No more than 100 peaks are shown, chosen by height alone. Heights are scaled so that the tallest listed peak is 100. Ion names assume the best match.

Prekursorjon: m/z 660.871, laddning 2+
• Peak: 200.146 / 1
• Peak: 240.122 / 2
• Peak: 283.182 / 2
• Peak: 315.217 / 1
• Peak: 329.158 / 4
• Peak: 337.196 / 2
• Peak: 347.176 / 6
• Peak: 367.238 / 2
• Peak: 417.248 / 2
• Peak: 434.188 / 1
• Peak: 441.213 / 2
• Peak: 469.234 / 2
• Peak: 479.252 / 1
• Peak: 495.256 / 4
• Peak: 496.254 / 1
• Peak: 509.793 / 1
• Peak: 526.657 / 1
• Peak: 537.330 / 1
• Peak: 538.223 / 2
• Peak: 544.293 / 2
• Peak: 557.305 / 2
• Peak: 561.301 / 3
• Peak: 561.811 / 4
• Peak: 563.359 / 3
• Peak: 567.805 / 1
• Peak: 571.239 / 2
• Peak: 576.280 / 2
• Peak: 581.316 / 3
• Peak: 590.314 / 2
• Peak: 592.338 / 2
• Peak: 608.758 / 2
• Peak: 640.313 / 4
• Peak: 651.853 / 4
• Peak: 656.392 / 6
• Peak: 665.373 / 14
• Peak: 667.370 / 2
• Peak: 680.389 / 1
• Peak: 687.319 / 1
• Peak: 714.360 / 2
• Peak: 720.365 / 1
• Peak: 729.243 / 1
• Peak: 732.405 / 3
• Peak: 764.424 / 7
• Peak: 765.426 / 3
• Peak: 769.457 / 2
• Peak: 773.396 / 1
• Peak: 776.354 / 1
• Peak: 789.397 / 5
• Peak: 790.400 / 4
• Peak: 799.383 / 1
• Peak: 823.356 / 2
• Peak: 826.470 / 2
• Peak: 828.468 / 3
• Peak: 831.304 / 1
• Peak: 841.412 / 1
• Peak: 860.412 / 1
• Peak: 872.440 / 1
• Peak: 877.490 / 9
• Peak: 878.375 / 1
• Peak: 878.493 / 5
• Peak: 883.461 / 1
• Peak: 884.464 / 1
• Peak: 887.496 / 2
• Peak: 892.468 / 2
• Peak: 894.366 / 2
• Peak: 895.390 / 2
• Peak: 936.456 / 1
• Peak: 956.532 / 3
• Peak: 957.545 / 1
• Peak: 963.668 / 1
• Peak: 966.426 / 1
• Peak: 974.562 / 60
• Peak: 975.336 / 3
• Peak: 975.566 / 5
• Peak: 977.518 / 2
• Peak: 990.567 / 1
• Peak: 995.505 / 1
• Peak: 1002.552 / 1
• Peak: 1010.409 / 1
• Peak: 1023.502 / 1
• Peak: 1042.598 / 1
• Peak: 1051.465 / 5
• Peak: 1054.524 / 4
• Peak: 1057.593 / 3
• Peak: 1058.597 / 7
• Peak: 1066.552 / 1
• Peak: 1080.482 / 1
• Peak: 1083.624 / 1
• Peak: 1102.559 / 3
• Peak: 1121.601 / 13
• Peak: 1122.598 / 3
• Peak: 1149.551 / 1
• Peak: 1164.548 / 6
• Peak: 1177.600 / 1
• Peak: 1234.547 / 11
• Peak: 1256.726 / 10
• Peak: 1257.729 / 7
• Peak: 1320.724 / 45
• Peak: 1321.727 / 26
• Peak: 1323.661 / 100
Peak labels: no assignments
Proposed sequence: no reliable match
Observed mass: 1319.727 Da

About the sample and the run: The sample originates from Homo sapiens. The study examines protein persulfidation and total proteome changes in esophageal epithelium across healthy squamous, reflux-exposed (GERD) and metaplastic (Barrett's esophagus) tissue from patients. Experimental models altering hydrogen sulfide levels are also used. The sample: material: esophageal biopsy. Enzymatic digestion was performed using trypsin. Data were collected on timsTOF Pro 2.